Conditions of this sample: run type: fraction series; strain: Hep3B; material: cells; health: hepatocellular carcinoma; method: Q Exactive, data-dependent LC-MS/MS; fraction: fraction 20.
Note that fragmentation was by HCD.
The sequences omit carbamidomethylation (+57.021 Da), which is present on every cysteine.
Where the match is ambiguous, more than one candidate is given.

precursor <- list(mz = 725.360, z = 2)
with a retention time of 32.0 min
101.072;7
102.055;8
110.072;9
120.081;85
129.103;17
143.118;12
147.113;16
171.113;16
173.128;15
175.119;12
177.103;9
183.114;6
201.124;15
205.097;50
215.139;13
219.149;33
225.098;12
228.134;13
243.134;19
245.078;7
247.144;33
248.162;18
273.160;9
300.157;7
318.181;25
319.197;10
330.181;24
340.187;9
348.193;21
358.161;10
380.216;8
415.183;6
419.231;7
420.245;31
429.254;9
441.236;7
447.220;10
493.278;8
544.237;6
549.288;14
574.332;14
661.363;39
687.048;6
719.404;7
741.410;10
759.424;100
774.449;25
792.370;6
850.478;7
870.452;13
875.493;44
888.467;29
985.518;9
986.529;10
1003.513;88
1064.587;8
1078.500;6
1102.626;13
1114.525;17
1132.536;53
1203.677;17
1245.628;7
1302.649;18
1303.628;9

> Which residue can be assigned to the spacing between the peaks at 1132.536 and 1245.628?
Observed difference: 113.092. Matching residue: leucine or isoleucine (L/I). Residue mass: 113.084.

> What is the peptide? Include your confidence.
FGLEDEPLETATK [very strong]

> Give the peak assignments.
y1 +K at 147.113 | y2 +T at 248.162 | y3 +A at 319.197 | y4 +T at 420.245 | y5 +E at 549.288 | y7 +PL at 759.424 | y7^2+ at 380.216 | y8 +E at 888.467 | y10 +ED at 1132.536 | y11 +L at 1245.628 | y12 +G at 1302.649 | b2 +FG at 205.097 | b3 +L at 318.181 | b4 +E at 447.220 | y1-H2O at 129.103 | y7-H2O at 741.410 | y8-H2O at 870.452 | y10-H2O at 1114.525 | b5-H2O at 544.237 | a2 at 177.103 | a4 at 419.231 | int. GL-CO at 143.118 | int. GL at 171.113 | int. LE-CO at 215.139 | int. LE at 243.134 | int. ED at 245.078 | int. GLE at 300.157 | int. EPL at 340.187 | int. LED at 358.161 | int. GLED at 415.183 | int. PLET at 441.236 | Imm-E at 102.055 | Imm-F at 120.081

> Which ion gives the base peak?
That's y7 at m/z 759.424, in other words the last 7 residues (PLETATK), charge 1+.

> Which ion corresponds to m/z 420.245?
Peak at m/z 420.245, assigned y4: the last 4 residues (TATK), charge 1+.